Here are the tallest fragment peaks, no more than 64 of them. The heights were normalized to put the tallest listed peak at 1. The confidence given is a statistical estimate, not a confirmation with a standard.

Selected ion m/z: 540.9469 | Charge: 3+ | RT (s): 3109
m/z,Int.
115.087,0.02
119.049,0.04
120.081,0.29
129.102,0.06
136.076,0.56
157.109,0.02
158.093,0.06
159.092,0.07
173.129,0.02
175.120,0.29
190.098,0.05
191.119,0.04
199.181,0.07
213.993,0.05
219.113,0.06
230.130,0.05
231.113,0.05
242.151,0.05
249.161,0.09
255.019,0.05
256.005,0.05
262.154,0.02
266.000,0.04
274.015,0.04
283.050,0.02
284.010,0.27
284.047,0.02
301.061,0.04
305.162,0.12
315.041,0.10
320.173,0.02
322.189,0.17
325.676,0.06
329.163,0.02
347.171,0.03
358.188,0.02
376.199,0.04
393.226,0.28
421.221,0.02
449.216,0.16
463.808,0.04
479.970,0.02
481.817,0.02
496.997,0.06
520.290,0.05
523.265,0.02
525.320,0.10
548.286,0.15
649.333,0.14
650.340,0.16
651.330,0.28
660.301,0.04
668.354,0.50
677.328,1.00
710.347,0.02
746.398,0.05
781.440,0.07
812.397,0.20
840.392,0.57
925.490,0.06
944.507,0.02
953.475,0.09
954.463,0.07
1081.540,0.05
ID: RYEVEYLQFAFR (confidence 99%)
Modifications: none
Elemental formula: C77H109N19O20
Calculated mass: 1619.8096 Da
Precursor error: +5.7 ppm
Bonds covered: 10 of 11
From protein: TBC1 domain family member 22B (TBC1D22B, Q9NU19)
Location: 397-408
Species: Homo sapiens
Stretches of unproven order: R1-Y2
Annotation: F immonium = 120.081, Y immonium = 136.076, y1-18 = 157.109, y1-17 = 158.093, y1 = 175.120, int. FA-28 = 191.119, int. FA = 219.113, int. LQ = 242.151, y2-17 = 305.162, b2 = 320.173, y2 = 322.189, int. QFA = 347.171, y3-17 = 376.199, y3 = 393.226, a3 = 421.221, b3 = 449.216, a4 = 520.290, y4-17 = 523.265, b4 = 548.286, a5 = 649.333, y10^2 = 651.330, b5-17 = 660.301, y5 = 668.354, b5 = 677.328, y6 = 781.440, a6 = 812.397, b6 = 840.392, y7 = 944.507, b7 = 953.475, b8 = 1081.540

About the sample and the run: The sample under study is from Homo sapiens. Protease used: trypsin. How were the ions fragmented? By HCD.